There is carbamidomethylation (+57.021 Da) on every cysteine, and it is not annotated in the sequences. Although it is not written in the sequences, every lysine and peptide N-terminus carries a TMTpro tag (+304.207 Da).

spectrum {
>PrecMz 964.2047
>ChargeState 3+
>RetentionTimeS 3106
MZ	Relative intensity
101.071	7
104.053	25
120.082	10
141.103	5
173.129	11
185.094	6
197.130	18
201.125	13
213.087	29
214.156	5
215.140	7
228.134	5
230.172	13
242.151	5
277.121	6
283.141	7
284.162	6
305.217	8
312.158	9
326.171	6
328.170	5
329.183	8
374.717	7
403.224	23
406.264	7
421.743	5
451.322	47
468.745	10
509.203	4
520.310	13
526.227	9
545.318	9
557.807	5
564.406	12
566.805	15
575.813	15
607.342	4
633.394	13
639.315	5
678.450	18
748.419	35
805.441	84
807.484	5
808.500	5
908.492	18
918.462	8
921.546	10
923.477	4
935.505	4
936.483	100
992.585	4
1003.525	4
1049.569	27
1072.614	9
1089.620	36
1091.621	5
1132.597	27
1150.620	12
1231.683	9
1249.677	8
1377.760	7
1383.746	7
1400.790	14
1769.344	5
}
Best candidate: TNLDGMITVQLPDVPANENIK
Chance of being right: 0.99
Modified residues: only the fixed ones | Molecular formula: C114[13C]14H214N28[15N]4O40S | Error: +5.4 ppm | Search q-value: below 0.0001 | Order not shown by the fragments: P12-V14
Fragment assignments:
Q immonium 101.071
M immonium 104.053
TV-CO internal 173.129
PD-CO internal 185.094
VP internal 197.130
TV internal 201.125
PD internal 213.087
QL-CO internal 214.156
IT internal 215.140
NL internal 228.134
QL internal 242.151
PAN internal 283.141
tag ion 305.217
PDV internal 312.158
LPD internal 326.171
TVQ internal 329.183
b1 406.264
y1 451.322
b2 520.310
PANEN internal 526.227
y7^2 545.318
y2 564.406
b3 633.394
PANENI internal 639.315
y3 678.450
b4 748.419
b5 805.441
y4 807.484
a6 908.492
b6-H2O 918.462
y5 921.546
b6 936.483
y6 992.585
b7 1049.569
y7-NH3 1072.614
y7 1089.620
b8-H2O 1132.597
b8 1150.620
b9-H2O 1231.683
b9 1249.677
b10 1377.760
y10-NH3 1383.746
y10 1400.790

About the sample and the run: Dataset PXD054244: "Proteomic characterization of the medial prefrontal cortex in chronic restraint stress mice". In terms of species, the sample is from Mus musculus. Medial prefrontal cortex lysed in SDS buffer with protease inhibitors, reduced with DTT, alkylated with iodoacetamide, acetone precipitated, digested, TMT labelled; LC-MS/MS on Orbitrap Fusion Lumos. Conditions of this sample: material: medial prefrontal cortex. The protease used was trypsin. Data acquired on Orbitrap Fusion Lumos.